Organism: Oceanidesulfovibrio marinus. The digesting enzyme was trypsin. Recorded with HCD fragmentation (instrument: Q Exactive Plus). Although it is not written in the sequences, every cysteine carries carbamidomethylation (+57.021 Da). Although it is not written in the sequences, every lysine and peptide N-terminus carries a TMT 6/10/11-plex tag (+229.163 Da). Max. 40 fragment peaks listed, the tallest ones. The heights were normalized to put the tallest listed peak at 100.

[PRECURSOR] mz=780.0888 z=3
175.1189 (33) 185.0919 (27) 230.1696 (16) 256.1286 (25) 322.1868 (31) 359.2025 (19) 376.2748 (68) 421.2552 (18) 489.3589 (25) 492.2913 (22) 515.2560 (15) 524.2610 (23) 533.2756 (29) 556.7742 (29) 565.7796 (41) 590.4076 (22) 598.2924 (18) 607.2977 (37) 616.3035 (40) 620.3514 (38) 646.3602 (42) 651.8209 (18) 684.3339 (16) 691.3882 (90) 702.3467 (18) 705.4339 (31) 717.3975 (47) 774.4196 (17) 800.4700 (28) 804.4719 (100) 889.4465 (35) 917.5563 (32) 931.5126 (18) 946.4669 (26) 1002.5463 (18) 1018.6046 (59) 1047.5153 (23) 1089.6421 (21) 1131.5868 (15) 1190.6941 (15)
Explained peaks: {"175.1189": "y1 +R", "322.1868": "y2 +F", "421.2552": "y3 +V", "492.2913": "y4 +A", "620.3514": "y5 +Q", "691.3882": "y6 +A", "804.4719": "y7 +L", "917.5563": "y8 +I", "1018.6046": "y9 +T", "1089.6421": "y10 +A", "1190.6941": "y11 +T", "533.2756": "b3 +TSD", "646.3602": "b4 +I", "717.3975": "b5 +A", "774.4196": "b6 +G", "889.4465": "b7 +D", "946.4669": "b8 +G", "1047.5153": "b9 +T", "230.1696": "intact tag"}
Peptide call: TSDIAGDGTTTATILAQAVFR [confident, 99%]
Mods: only the fixed ones
Elemental formula: C98[13C]4H169N26[15N]O35
Mass error: +2.9 ppm
Backbone bonds with an ion: 18 of 20
Protein's organism: Oceanidesulfovibrio marinus
Order taken from the database: T1-D3
Likely also present: NLLTEMAETECLDTLK [z=3] - y1 376.2748, y2 489.3589, y3 590.4076, y4 705.4339, b5 800.4700, b6 931.5126, b7 1002.5463, b8 1131.5868